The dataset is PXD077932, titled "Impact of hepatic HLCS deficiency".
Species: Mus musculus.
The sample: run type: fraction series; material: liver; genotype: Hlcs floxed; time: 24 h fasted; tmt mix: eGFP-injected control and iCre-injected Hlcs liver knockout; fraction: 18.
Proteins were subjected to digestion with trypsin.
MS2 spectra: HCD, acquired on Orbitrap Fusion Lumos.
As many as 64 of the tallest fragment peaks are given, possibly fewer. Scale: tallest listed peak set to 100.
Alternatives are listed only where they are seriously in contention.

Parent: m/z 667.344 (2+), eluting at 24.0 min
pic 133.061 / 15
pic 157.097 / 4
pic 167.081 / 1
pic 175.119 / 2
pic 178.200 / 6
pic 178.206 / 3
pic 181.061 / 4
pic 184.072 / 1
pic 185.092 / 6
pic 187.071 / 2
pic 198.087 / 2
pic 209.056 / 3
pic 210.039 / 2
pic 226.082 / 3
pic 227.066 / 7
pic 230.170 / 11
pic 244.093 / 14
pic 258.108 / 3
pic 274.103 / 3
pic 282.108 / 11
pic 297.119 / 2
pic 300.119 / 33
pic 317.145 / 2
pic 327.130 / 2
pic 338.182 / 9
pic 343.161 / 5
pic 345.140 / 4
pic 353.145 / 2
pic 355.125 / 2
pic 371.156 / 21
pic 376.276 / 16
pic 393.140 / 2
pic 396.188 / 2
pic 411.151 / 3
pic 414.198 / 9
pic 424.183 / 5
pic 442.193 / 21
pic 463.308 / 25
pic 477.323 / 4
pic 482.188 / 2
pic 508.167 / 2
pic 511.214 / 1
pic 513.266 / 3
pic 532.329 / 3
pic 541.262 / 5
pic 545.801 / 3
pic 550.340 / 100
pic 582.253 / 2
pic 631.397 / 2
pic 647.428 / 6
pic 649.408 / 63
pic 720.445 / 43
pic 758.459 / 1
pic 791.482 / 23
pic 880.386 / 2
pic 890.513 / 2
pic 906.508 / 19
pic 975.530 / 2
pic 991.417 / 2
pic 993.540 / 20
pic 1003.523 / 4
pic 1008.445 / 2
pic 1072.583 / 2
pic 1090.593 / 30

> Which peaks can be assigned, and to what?
157.10  internal PS-CO
167.08  internal PS-H2O
185.09  internal PS
187.07  internal DA
226.08  b2-H2O
227.07  b2-NH3
230.17  intact tag
244.09  b2
258.11  internal DAA
274.10  internal SDA
282.11  internal PSD-H2O
300.12  internal PSD
345.14  internal SDAA
371.16  internal PSDA
376.28  y1
411.15  b4-NH3
442.19  internal PSDAA
463.31  y2
532.33  y3-H2O
541.26  internal PSDAAV
545.80  y9^2
550.34  y3
631.40  y4-H2O
649.41  y4
720.45  y5
791.48  y6
906.51  y7
975.53  y8-H2O
993.54  y8
1072.58  y9-H2O
1090.59  y9

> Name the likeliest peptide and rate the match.
DQPSDAAVSSK(+229.16) - 99%

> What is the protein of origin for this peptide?
Mitogen-activated protein kinase 9 (Mapk9, Q9WTU6), residues 373 to 383.

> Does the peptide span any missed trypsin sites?
Missed cleavages: none.